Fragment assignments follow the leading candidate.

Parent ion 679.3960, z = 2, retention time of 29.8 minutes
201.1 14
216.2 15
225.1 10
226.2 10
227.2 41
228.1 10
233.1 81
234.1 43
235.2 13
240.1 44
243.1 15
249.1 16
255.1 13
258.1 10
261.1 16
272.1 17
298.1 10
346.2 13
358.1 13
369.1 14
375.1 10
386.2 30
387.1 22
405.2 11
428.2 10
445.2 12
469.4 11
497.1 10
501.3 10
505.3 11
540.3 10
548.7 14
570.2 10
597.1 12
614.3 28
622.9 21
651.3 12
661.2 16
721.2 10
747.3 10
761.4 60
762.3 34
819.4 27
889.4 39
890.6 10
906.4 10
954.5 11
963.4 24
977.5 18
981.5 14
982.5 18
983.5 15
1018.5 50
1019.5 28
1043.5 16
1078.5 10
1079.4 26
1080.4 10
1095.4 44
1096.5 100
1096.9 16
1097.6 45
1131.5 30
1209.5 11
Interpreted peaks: 227.2 (b2); 255.1 (y2-NH3); 272.1 (y2); 369.1 (y3-NH3); 386.2 (y3); 445.2 (y7^2); 469.4 (b4); 501.3 (y4); 614.3 (y5); 622.9 (y10^2); 761.4 (y6); 762.3 (y6 M+1); 889.4 (y7); 890.6 (y7 M+1); 954.5 (b8-H2O); 1018.5 (y8); 1019.5 (y8 M+1); 1131.5 (y9)
Matches:
1. LLIEKFIDNPR | 99%
Modified residues: none
Precursor mass error: +0.7 ppm
Intensity explained: 34%
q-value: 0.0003
From protein: Propionyl-CoA carboxylase alpha chain, mitochondrial (PCCA, P05165)
Location: 258-268
Precursor neutral mass: 1356.777 Da

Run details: The sample derives from Homo sapiens. Peptides were generated by digestion with trypsin. Instrument used: LTQ Orbitrap. Fragmentation used: HCD. Fragment m/z values are accurate only to about 0.5.